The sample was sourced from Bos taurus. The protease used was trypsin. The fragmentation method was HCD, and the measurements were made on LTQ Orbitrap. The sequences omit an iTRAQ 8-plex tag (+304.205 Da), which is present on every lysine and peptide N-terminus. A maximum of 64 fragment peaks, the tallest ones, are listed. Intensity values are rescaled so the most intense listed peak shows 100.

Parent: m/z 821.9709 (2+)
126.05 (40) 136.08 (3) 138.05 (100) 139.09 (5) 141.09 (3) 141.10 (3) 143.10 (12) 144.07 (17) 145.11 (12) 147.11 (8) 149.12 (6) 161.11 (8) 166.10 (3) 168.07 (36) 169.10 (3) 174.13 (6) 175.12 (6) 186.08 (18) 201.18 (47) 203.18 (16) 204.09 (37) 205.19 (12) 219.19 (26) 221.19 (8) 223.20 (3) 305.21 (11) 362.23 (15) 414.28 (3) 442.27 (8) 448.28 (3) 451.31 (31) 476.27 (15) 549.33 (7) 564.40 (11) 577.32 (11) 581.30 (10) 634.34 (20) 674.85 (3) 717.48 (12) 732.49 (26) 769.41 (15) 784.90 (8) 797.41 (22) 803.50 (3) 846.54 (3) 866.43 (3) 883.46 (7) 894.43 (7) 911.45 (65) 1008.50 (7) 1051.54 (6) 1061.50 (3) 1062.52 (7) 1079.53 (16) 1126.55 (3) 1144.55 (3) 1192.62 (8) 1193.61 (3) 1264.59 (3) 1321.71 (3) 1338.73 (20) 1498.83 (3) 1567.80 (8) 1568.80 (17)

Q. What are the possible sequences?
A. GNTGYNPALK - 99%

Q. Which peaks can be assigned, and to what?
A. 136.08 (imm(Y)), 305.21 (intact tag), 362.23 (b1), 448.28 (a2), 451.31 (y1), 476.27 (b2), 549.33 (a3), 564.40 (y2), 577.32 (b3), 634.34 (b4), 732.49 (y4), 769.41 (a5), 797.41 (b5), 846.54 (y5), 894.43 (b6-17), 911.45 (b6), 1008.50 (b7), 1051.54 (a8), 1062.52 (b8-17), 1079.53 (b8), 1192.62 (b9)

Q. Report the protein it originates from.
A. Ig heavy chain variable region (A0A6B9SDZ9), residues 55 to 64.

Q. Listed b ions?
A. b1, b2, b3, b4, b5, b6, b7, b8 and b9.